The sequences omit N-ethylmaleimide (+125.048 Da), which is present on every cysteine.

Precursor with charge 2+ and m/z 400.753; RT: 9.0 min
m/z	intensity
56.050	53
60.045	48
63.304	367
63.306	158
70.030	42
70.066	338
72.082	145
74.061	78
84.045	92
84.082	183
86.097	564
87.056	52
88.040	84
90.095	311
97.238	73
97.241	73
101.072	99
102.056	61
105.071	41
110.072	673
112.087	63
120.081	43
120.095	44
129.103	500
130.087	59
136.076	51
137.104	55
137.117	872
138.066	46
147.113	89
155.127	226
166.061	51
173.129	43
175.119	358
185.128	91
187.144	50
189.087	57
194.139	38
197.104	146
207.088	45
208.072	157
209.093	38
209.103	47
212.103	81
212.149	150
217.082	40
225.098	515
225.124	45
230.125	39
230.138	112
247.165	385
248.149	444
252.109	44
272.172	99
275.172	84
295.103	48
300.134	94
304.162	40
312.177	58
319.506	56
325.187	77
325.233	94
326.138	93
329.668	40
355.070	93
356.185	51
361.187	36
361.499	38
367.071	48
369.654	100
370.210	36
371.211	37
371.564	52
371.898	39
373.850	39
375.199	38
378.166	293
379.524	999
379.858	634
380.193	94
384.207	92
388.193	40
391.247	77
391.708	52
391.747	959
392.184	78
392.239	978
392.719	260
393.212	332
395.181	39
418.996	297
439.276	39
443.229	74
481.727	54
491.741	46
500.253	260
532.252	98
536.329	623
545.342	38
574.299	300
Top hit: QK[Label:13C(6)15N(2)]PNLGK[Label:13C(6)15N(2)] - 0.70; else something unlisted - 0.30
Observed mass: 799.491 Da
Fragment assignments: 70.066 (Imm-P), 84.045 (Imm-Q-NH3), 86.097 (Imm-L/I), 87.056 (Imm-N), 101.072 (a1), 137.117 (y1-H2O), 155.127 (y1), 194.139 (y2-H2O), 212.149 (y2), 230.125 (b4-NH3++), 247.165 (b2-H2O), 248.149 (b2-NH3), 325.187 (internal PNL), 325.233 (y3), 391.747 (precursor-H2O++), 392.239 (precursor-NH3++), 439.276 (y4), 536.329 (y5)

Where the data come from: This one is from Drosophila melanogaster. Sample conditions: strain: S2R+; material: cells; silac mix: Hakai knockdown (heavy) vs lacZ control knockdown (light), forward. The enzyme used for digestion was trypsin. Instrument and fragmentation method: Q Exactive Plus, HCD.